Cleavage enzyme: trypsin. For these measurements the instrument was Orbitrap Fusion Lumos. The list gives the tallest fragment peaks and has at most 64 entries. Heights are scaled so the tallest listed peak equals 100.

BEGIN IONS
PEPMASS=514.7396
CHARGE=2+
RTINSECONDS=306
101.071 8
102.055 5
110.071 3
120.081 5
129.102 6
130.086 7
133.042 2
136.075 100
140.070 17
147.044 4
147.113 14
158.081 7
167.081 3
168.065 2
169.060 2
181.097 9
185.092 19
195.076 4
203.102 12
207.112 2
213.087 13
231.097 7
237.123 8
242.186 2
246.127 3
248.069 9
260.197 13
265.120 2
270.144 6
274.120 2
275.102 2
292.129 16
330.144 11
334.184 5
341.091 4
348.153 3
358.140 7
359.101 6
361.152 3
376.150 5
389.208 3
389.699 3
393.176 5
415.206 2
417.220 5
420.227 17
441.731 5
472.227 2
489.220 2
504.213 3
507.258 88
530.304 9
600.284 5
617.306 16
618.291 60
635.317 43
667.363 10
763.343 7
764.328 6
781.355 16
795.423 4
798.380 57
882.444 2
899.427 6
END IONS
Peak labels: immonium Q 101.071; a1 102.055; y1-H2O 129.102; y1-NH3 130.086; immonium C(cam) 133.042; immonium Y 136.075; y1 147.113; a2 203.102; b2-H2O 213.087; b2 231.097; internal TY-CO 237.123; y2-H2O 242.186; internal C(cam)L-CO 246.127; internal SC(cam) 248.069; y2 260.197; internal TY 265.120; internal C(cam)L 274.120; internal YQ 292.129; internal SC(cam)L 361.152; b3-H2O 376.150; internal TYQ 393.176; y3 420.227; b4-H2O 504.213; y4 507.258; y5-H2O 617.306; y5-NH3 618.291; y5 635.317; y6-NH3 781.355; y6 798.380; y7 899.427
Potential peptides:
1. ETYQSC(cam)LK (prob. 0.99)
Elemental formula: C43H69N11O16S
Calculated monoisotopic mass: 1027.4644 Da
Precursor mass error: +0.2 ppm
Explained intensity: 75%
Observed mass: 1027.465 Da